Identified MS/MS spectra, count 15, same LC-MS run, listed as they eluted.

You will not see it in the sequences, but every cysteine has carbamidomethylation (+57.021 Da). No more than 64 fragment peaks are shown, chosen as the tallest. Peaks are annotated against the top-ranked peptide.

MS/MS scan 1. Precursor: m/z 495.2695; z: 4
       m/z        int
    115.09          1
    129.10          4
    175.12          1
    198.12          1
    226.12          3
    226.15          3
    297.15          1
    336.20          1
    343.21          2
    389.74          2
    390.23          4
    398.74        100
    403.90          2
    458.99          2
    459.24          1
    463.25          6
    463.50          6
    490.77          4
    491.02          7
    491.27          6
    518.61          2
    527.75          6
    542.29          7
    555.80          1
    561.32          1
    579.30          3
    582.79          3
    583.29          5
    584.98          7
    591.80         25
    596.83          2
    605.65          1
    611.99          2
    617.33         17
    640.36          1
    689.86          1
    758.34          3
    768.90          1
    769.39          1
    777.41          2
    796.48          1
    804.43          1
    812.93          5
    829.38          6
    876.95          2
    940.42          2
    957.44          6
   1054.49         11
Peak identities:
mz,ion
175.12,y1 +R
343.21,y3 +PA
796.48,y7
398.74,y7^2
403.90,y11^3
777.41,y15^2
518.61,y15^3
812.93,y16^2 +A
542.29,y16^3
876.95,y17^2 +Q
584.98,y17^3
617.33,y18^3 +P
463.25,y18^4
226.15,b2 +KP
769.39,b8
591.80,b12^2
389.74,y7-18^2
390.23,y7-17^2
561.32,y10-17^2
596.83,y11-17^2
689.86,y13-17^2
768.90,y15-17^2
336.20,b3-18
582.79,b12-18^2
583.29,b12-17^2
490.77,parent-18^4
491.02,parent-17^4
198.12,int(PQ-28)
226.12,int(PQ)
297.15,int(PQA)
463.50,y18^4 13C
491.27,parent-17^4 13C
Sequence: KPQAGTGEAARDPSLRPAR
Posterior probability: 0.90
Other contenders: none

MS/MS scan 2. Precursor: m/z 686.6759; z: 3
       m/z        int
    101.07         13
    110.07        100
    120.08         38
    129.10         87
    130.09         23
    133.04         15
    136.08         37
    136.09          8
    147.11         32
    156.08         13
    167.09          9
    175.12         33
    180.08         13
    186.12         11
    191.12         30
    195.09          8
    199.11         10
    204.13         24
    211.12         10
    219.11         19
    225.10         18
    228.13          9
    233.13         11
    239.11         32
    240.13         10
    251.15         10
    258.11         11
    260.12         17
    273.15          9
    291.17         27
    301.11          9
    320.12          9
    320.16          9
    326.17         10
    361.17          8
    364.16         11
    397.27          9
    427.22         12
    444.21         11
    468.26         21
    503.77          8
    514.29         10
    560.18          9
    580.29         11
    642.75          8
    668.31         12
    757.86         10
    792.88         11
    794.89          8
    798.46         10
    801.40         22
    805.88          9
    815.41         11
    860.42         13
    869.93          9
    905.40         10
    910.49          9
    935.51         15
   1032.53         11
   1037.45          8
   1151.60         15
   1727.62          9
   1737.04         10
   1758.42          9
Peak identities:
mz,ion
147.11,y1 +K
204.13,y2 +G
291.17,y3 +S
798.46,y7
935.51,y8 +H
468.26,y8^2
1151.60,y10 +TD
801.40,y14^2
869.93,y15^2 +H
580.29,y15^3
219.11,b2 +AF
320.16,b3 +T
129.10,y1-18
130.09,y1-17
186.12,y2-18
273.15,y3-18
1032.53,y9-18
792.88,y14-17^2
191.12,a2
211.12,int(TH-28)
225.10,int(HS)
239.11,int(TH)
251.15,int(IH)
110.07,immonium H
120.08,immonium F
136.08,immonium Y
Sequence: AFTHSSYLTDHTRIHSGK
Posterior probability: 0.99
Other contenders: none

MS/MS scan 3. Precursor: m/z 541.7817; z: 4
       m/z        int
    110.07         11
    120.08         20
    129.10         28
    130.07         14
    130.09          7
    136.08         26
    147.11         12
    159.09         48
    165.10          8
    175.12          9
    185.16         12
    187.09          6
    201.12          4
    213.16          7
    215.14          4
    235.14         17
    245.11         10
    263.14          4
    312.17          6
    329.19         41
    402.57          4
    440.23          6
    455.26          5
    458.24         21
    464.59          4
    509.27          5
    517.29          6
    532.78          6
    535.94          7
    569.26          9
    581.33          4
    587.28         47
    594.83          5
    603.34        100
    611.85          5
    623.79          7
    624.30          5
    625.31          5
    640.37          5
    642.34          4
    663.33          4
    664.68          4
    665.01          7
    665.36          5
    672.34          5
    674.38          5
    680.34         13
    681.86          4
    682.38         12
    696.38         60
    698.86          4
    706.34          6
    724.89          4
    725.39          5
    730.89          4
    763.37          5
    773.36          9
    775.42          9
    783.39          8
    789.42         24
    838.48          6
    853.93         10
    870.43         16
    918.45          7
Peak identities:
mz,ion
175.12,y1 +R
458.24,y4 +EPG
587.28,y5 +E
773.36,y6 +W
664.68,y16^3
329.19,b3 +TAR
165.10,b3^2
603.34,b11^2
402.57,b11^3
696.38,b12^2 +W
464.59,b12^3
789.42,b13^2 +W
440.23,y4-18
569.26,y5-18
312.17,b3-17
594.83,b11-17^2
159.09,immonium W
665.01,y16^3 13C
Sequence: TARPKPRVSPDWWEEPGR
Posterior probability: 0.90
Other contenders: none

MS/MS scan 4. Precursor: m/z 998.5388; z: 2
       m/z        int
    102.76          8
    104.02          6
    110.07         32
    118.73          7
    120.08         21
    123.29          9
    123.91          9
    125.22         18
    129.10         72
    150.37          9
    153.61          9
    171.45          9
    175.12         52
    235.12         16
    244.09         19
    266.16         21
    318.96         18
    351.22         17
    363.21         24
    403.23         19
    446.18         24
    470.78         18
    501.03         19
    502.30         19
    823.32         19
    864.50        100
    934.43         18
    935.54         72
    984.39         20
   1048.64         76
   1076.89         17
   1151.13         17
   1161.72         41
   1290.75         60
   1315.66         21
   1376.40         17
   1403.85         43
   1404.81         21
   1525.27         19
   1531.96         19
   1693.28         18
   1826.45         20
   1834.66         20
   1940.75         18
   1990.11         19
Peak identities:
mz,ion
175.12,y1 +R
403.23,y3 +VE
502.30,y4 +V
864.50,y7 +PHK
935.54,y8 +A
1048.64,y9 +I
1161.72,y10 +I
1290.75,y11 +E
1403.85,y12 +I
244.09,b3-18
446.18,b5-18
235.12,int(PH)
266.16,int(HK)
363.21,int(PHK)
110.07,immonium H
Sequence: SSSTTEIEIIAPHKVVER
Posterior probability: 0.99
Other contenders: none

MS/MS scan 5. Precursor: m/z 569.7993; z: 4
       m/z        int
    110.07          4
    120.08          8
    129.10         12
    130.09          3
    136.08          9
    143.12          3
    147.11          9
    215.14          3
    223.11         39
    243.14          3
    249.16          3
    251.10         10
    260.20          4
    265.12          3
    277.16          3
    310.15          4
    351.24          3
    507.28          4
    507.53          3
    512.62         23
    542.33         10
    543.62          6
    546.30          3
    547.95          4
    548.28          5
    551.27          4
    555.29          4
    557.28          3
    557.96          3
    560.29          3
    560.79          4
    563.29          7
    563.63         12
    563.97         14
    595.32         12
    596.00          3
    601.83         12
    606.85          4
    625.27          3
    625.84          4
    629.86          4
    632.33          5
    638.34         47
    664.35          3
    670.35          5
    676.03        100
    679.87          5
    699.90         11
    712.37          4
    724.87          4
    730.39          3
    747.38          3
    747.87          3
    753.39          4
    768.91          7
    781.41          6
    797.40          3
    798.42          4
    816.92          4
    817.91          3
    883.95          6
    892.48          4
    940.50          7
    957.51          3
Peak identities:
mz,ion
147.11,y1 +K
260.20,y2 +L
892.48,y14^2
595.32,y14^3
638.34,y15^3 +E
676.03,y16^3 +I
507.28,y16^4
730.39,y17^3 +Y
251.10,b2 +SY
129.10,y1-18
130.09,y1-17
223.11,a2
215.14,int(IE-28)
243.14,int(IE)
249.16,int(YI-28)
277.16,int(YI)
110.07,immonium H
120.08,immonium F
136.08,immonium Y
507.53,y16^4 13C
Sequence: SYIECNRPQPAHRFLFLK
Posterior probability: 0.90
Other contenders: none

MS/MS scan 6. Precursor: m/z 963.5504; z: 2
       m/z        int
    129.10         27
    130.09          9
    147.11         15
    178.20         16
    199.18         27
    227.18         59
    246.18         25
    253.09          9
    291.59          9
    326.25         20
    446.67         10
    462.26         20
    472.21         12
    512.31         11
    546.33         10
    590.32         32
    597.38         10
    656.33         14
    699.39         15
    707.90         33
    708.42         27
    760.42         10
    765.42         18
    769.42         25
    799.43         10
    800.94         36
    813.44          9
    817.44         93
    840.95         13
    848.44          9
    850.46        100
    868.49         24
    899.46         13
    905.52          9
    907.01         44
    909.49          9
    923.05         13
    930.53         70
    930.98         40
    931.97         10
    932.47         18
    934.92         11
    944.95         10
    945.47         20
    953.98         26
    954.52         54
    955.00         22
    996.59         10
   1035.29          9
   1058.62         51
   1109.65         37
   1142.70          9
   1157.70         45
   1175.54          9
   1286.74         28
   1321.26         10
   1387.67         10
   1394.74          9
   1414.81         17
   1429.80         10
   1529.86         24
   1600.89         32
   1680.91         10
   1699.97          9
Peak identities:
mz,ion
147.11,y1 +K
246.18,y2 +V
462.26,y4 +SE
590.32,y6 +GA
760.42,y8 +GI
817.44,y9 +G
930.53,y10 +I
1058.62,y11 +K
1157.70,y12 +V
1286.74,y13 +E
1414.81,y14 +Q
707.90,y14^2
1529.86,y15 +D
765.42,y15^2
1600.89,y16 +A
800.94,y16^2
850.46,y17^2 +V
907.01,y18^2 +L
227.18,b2 +IL
326.25,b3 +V
512.31,b5 +AD
769.42,b7 +QE
868.49,b8 +V
996.59,b9 +K
1109.65,b10 +I
1680.91,b17
840.95,b17^2
129.10,y1-18
130.09,y1-17
799.43,y9-18
699.39,y14-17^2
546.33,b10-18^2
199.18,a2
472.21,int(DQEV)
Sequence: ILVADQEVKIGGIGASEVK
Posterior probability: 0.99
Other contenders: none

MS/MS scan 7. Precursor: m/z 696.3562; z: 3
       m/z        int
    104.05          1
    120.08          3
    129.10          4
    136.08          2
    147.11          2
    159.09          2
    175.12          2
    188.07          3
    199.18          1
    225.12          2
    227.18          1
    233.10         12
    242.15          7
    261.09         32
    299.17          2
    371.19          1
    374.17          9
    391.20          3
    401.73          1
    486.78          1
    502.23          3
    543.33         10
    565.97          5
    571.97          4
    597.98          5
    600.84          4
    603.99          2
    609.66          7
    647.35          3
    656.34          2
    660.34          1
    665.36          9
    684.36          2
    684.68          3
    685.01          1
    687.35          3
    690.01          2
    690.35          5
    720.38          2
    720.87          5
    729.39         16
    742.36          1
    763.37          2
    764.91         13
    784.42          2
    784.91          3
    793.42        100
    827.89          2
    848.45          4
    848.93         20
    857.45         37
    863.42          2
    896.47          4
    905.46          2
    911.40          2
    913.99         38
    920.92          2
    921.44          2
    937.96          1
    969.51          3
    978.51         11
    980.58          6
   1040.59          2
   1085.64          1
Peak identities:
mz,ion
175.12,y1 +R
401.73,y7^2
486.78,y9^2 +GI
1085.64,y10 +L
543.33,y10^2
600.84,y11^2 +D
665.36,y12^2 +E
729.39,y13^2 +Q
764.91,y14^2 +A
793.42,y15^2 +G
857.45,y16^2 +Q
571.97,y16^3
913.99,y17^2 +L
609.66,y17^3
978.51,y18^2 +E
261.09,b2 +ME
374.17,b3 +L
502.23,b4 +Q
720.38,y13-18^2
720.87,y13-17^2
784.91,y15-17^2
848.45,y16-18^2
848.93,y16-17^2
969.51,y18-18^2
233.10,a2
690.35,parent-18^3
242.15,int(LQ)
299.17,int(LQG)
371.19,int(ELQ)
104.05,immonium M
Sequence: MELQGAQEDLGISLSSPRR
Posterior probability: 0.99
Other contenders: none

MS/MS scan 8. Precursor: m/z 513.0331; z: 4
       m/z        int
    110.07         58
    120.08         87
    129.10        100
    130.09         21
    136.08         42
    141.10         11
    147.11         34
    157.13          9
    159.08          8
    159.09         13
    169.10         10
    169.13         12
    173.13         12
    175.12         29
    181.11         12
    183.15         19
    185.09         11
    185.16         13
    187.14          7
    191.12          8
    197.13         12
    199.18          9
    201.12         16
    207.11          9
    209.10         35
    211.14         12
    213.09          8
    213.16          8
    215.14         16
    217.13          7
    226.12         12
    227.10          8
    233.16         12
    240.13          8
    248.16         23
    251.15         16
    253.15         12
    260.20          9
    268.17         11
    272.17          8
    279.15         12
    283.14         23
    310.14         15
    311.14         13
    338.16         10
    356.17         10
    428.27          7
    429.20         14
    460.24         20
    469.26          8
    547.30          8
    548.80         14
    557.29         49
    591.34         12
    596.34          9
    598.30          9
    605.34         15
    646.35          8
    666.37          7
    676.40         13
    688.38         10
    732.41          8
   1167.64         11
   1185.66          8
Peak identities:
mz,ion
147.11,y1 +K
248.16,y2 +T
460.24,y4 +PD
557.29,y5 +P
279.15,y5^2
209.10,b2 +HA
356.17,b3 +F
469.26,b4 +L
598.30,b5 +E
548.80,b9^2
605.34,b10^2 +L
129.10,y1-18
130.09,y1-17
338.16,b3-18
596.34,b10-18^2
688.38,b12-18^2
181.11,a2
169.13,int(VP-28)
183.15,int(LP-28)
185.09,int(PS)
187.14,int(TL-28)
197.13,int(VP)
211.14,int(LP)
213.09,int(PD)
215.14,int(TL)
310.14,int(PPD)
110.07,immonium H
120.08,immonium F
Sequence: HAFLELQRTLPSVPPDTK
Posterior probability: 0.99
Other contenders: none

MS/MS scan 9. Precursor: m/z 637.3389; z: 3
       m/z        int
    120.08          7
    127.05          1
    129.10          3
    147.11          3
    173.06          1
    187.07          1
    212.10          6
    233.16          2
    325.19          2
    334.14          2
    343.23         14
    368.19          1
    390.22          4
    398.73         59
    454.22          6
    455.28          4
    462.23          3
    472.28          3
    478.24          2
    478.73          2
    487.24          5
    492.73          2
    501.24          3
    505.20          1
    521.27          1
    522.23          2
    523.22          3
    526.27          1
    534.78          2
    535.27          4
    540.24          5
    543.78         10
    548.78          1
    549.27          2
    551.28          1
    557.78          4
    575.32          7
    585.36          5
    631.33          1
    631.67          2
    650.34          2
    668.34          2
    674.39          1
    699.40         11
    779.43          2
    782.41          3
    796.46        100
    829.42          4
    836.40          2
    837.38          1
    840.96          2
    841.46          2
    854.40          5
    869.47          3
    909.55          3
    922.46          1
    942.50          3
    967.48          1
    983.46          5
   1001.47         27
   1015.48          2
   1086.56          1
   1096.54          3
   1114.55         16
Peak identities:
mz,ion
147.11,y1 +K
343.23,y3 +PV
472.28,y4 +E
585.36,y5 +L
699.40,y6 +N
796.46,y7 +P
398.73,y7^2
455.28,y8^2 +L
840.96,y15^2
869.47,y16^2 +G
173.06,b2 +GD
540.24,b6
668.34,b7 +K
854.40,b9 +GE
1001.47,b10 +F
501.24,b10^2
1114.55,b11 +L
557.78,b11^2
129.10,y1-18
779.43,y7-17
390.22,y7-17^2
522.23,b6-18
523.22,b6-17
983.46,b10-18
492.73,b10-17^2
1096.54,b11-18
548.78,b11-18^2
549.27,b11-17^2
1086.56,a11
187.07,int(GE)
212.10,int(PN)
325.19,int(LPN)
334.14,int(GEF)
368.19,int(GPNV)
462.23,int(KGEF)
551.28,int(PNLEP)
120.08,immonium F
841.46,y15^2 13C
Sequence: GDGPNVKGEFLPNLEPVK
Posterior probability: 0.99
Other contenders: none

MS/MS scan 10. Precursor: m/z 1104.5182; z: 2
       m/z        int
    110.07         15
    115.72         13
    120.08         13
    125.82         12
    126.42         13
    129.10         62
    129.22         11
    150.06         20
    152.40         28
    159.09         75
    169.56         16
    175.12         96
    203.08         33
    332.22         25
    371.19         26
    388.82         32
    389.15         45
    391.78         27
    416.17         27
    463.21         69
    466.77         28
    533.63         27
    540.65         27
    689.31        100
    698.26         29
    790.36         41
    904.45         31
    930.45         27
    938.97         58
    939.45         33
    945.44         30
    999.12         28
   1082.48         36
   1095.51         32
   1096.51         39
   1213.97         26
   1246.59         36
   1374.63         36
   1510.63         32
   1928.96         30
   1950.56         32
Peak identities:
mz,ion
175.12,y1 +R
463.21,y3 +QC
689.31,y5 +PE
790.36,y6 +T
938.97,y15^2
203.08,b2 +MA
389.15,b4 +EG
1246.59,y10-17
930.45,y15-17^2
1095.51,parent-18^2
120.08,immonium F
159.09,immonium W
Sequence: MAEGLWEQGFLRTPEQCR
Posterior probability: 0.90
Other contenders: none

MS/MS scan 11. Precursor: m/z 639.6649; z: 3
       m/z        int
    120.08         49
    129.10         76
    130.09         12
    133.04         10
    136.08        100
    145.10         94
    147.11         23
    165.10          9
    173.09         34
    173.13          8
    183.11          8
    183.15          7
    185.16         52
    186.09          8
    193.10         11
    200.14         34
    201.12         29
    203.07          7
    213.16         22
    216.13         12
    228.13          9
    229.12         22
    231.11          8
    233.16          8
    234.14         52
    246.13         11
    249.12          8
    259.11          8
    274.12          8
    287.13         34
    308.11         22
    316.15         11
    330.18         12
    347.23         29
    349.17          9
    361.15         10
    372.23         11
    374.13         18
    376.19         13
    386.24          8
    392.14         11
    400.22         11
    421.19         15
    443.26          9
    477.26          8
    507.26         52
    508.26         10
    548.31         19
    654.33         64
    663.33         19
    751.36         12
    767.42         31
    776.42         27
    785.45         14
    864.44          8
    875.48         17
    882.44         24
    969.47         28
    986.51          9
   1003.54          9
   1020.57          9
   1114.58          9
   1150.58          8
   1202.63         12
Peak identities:
mz,ion
147.11,y1 +K
234.14,y2 +S
347.23,y3 +L
507.26,y4 +C
654.33,y5 +F
767.42,y6 +L
882.44,y7 +D
969.47,y8 +S
173.09,b2 +TA
287.13,b3 +N
400.22,b4 +I
785.45,b8
1150.58,b11 +YSD
129.10,y1-18
130.09,y1-17
216.13,y2-18
145.10,a2
372.23,a4
173.13,int(SL-28)
183.11,int(SL-18)
186.09,int(AN)
200.14,int(NI-28)
201.12,int(SL)
203.07,int(SD)
228.13,int(NI)
229.12,int(DL)
246.13,int(CL-28)
274.12,int(CL)
308.11,int(FC)
316.15,int(SDL)
361.15,int(CLS)
376.19,int(DLF)
386.24,int(KSLG)
421.19,int(LFC)
443.26,int(NIKS)
120.08,immonium F
133.04,immonium C(cam)
136.08,immonium Y
Sequence: TANIKSLGYSDLFCLSK
Posterior probability: 0.99
Other contenders: none

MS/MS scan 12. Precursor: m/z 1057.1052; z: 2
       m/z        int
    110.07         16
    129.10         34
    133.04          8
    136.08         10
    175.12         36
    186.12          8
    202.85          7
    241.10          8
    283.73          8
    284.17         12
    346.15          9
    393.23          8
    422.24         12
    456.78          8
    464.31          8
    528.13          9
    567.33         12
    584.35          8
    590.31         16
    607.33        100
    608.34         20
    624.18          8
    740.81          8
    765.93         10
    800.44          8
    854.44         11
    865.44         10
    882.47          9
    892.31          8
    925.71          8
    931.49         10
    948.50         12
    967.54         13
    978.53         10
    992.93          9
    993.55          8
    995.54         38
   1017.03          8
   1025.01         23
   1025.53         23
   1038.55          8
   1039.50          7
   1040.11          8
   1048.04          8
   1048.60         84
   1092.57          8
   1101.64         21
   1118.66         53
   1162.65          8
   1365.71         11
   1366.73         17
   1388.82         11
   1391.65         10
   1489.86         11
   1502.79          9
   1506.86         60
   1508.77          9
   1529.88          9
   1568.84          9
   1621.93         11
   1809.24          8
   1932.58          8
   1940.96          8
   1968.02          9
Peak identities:
mz,ion
175.12,y1 +R
584.35,y5
1118.66,y10
1506.86,y13 +QFL
1621.93,y14 +D
393.23,b3 +RVH
607.33,b5 +VD
882.47,b7 +QF
995.54,b8 +L
1529.88,b13
567.33,y5-17
1101.64,y10-17
1489.86,y13-17
590.31,b5-17
865.44,b7-17
978.53,b8-17
1048.60,parent-17^2
422.24,int(PPVQ)
110.07,immonium H
Sequence: RVHVDQFLPPVQLPAQLR
Posterior probability: 0.90
Other contenders: none

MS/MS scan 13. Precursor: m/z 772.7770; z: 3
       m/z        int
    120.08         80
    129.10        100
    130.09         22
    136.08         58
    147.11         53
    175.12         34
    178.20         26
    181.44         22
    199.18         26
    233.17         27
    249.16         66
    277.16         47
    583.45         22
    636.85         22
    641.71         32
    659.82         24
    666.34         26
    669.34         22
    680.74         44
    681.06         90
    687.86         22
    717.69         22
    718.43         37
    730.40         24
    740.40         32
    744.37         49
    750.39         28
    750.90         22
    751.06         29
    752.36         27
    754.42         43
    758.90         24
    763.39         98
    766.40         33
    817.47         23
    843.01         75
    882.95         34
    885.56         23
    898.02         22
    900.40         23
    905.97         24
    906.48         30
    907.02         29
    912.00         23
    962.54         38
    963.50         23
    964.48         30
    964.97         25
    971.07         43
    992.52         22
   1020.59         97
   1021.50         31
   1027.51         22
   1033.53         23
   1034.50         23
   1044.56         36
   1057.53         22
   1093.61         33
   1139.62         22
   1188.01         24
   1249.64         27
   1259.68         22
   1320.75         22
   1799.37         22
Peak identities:
mz,ion
147.11,y1 +K
885.56,y7
843.01,y14^2
907.02,y15^2 +Q
971.07,y16^2 +Q
1020.59,y17^2 +V
718.43,y18^3 +L
277.16,b2 +YL
129.10,y1-18
130.09,y1-17
898.02,y15-18^2
962.54,y16-17^2
752.36,b6-17
249.16,a2
136.08,immonium Y
Sequence: YLVQQHLDLLHALQERVLK
Posterior probability: 0.90
Other contenders: none

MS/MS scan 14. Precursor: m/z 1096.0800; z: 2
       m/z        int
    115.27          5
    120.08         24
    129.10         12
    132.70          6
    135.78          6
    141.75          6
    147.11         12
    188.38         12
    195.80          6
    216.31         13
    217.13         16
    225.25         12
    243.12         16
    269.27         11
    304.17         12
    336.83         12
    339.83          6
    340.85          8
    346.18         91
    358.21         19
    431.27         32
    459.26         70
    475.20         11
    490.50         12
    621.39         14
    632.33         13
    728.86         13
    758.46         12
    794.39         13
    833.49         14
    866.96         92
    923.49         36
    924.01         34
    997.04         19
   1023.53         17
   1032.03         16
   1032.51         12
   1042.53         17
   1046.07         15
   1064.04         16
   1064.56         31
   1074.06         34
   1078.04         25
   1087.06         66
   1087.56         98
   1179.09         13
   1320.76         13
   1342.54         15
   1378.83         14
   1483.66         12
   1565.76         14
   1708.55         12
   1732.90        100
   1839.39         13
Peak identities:
mz,ion
147.11,y1 +K
621.39,y5
758.46,y6 +H
1320.76,y10
1732.90,y14
866.96,y14^2
923.49,y15^2 +L
997.04,y16^2 +F
346.18,b3 +TPF
459.26,b4 +L
129.10,y1-18
431.27,a4
1087.06,parent-18^2
1087.56,parent-17^2
358.21,int(PFL)
120.08,immonium F
Sequence: TPFLPADETFWKHFLTLK
Posterior probability: 0.90
Other contenders: none

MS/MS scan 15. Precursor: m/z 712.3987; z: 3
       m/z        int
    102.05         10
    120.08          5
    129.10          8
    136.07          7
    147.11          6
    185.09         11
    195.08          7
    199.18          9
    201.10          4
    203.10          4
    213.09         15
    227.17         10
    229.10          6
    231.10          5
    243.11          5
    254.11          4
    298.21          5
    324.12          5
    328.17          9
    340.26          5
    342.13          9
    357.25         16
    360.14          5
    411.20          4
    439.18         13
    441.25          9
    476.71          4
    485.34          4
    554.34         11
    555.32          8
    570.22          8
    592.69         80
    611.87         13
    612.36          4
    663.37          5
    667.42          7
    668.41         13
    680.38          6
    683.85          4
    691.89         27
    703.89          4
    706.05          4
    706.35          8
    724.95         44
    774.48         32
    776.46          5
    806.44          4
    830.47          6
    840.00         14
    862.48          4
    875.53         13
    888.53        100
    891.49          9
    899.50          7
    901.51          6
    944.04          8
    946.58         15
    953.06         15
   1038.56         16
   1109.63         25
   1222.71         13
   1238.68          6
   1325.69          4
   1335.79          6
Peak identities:
mz,ion
147.11,y1 +K
357.25,y3 +PL
485.34,y4 +K
875.53,y7 +YNL
946.58,y8 +A
1109.63,y9 +Y
555.32,y9^2
1222.71,y10 +L
611.87,y10^2
1335.79,y11 +L
668.41,y11^2
724.95,y12^2 +L
774.48,y13^2 +V
840.00,y14^2 +M
888.53,y15^2 +P
592.69,y15^3
953.06,y16^2 +E
231.10,b2 +ET
360.14,b3 +E
129.10,y1-18
944.04,y16-18^2
213.09,b2-18
342.13,b3-18
439.18,b4-18
570.22,b5-18
102.05,a1
203.10,a2
199.18,int(LL-28)
201.10,int(PM-28)
227.17,int(LL)
229.10,int(PM)
328.17,int(PMV)
340.26,int(LLL)
441.25,int(PMVL)
667.42,int(PMVLLL)
136.07,immonium Y
Sequence: ETEPMVLLLYAYNLKPLK
Posterior probability: 0.99
Other contenders: none

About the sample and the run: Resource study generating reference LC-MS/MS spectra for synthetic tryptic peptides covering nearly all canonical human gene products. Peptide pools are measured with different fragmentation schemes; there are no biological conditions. The sample: run type: standard. Fragmentation method: HCD. The sample consists of synthetic peptides.